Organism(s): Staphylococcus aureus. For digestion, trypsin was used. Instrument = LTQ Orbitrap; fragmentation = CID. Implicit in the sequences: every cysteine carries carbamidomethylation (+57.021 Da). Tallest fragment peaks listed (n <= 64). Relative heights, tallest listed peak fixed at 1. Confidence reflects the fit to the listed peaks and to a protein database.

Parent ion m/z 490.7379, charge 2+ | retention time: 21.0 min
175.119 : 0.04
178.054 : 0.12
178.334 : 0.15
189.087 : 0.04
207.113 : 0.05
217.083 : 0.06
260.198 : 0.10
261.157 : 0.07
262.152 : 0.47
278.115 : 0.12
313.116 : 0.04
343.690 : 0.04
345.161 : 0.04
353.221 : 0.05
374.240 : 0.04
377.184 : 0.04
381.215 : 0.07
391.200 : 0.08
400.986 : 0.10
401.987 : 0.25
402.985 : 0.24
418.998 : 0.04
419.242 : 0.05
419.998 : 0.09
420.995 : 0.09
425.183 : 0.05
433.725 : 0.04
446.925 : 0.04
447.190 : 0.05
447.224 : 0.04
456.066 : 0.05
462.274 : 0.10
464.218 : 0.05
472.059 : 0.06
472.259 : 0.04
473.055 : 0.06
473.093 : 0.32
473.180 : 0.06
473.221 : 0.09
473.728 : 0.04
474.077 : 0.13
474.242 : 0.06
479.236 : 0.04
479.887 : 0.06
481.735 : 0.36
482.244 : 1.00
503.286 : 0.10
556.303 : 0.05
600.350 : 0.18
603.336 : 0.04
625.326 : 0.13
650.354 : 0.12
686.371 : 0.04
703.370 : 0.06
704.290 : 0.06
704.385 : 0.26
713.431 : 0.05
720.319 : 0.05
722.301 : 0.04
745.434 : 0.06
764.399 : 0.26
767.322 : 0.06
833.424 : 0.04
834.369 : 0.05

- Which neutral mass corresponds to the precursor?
  From (m/z − 1.00728) × 2 we get 979.461 Da.

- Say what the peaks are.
  261.157 is y2, 374.240 is y3, 503.286 is y4, 650.354 is y5, 764.399 is y6, 217.083 is b2, 720.319 is b6, 834.369 is b7, 313.116 is b3-H2O, 189.087 is a2, 481.735 is precursor-H2O++

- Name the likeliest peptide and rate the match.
  DTNFEINK (very strong)

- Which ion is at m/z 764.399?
  That's y6 at m/z 764.399, in other words the last 6 residues (NFEINK), charge 1+.

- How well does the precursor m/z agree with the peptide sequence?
  Theoretical m/z 490.7378; mass error +0.2 ppm.

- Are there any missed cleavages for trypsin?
  The peptide contains none.